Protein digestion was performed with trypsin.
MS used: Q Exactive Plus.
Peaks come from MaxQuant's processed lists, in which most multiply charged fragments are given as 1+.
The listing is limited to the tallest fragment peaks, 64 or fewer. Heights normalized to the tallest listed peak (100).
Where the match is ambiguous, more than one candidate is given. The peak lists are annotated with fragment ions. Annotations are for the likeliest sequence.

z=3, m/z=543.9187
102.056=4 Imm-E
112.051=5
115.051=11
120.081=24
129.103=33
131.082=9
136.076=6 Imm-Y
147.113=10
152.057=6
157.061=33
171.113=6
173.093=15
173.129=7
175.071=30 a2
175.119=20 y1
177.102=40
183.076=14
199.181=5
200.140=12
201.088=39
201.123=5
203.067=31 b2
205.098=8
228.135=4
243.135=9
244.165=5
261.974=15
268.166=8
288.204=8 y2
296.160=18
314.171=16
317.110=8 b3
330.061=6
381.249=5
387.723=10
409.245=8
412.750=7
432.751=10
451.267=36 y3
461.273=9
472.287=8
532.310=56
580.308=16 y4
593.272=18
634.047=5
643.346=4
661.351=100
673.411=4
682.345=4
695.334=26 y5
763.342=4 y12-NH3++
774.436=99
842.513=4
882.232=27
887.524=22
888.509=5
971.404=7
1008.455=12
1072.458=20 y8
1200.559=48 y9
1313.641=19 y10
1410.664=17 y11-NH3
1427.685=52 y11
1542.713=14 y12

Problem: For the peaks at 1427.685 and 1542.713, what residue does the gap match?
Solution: The observed gap, 115.028, agrees with the residue mass of aspartate (D), 115.027.

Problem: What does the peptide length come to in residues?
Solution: Residues: 13.

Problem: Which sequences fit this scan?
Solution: SDNLKTEM[Oxidation]DEYIR
Chance of being right: 99%